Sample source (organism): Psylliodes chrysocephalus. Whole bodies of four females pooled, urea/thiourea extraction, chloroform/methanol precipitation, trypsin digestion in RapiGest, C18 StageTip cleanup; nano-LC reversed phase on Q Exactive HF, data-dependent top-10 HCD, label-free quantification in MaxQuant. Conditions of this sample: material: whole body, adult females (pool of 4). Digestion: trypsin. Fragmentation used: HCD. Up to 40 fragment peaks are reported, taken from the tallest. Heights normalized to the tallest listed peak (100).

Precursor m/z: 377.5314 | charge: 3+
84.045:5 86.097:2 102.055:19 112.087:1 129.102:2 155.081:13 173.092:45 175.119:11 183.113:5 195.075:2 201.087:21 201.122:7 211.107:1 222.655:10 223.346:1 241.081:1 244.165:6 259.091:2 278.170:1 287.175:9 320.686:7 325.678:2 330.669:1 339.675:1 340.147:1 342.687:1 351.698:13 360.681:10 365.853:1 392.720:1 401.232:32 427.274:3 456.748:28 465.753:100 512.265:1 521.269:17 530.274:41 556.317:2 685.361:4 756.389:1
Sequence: AEEVEELRR - 0.99
Mods: none
Bonds covered: 7 of 8
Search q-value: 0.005
Source protein: Paramyosin (PSYICH_LOCUS13448, A0A9P0GES1)
Organism: Psylliodes chrysocephalus
Order not fixed by the main ion series: L7-R8
Peak identities: 84.045 immonium E-H2O, 86.097 immonium L/I, 102.055 immonium E, 112.087 immonium R-NH3, 173.092 a2, 175.119 y1, 201.087 b2, 222.655 y3++, 241.081 internal EE-H2O, 259.091 internal EE, 278.170 y4-H2O++, 287.175 y4++, 351.698 y5++, 392.720 y6-NH3++, 401.232 y6++, 427.274 y3-NH3, 456.748 y7-H2O++, 465.753 y7++, 521.269 y8-H2O++, 530.274 y8++, 556.317 y4-NH3, 685.361 y5-NH3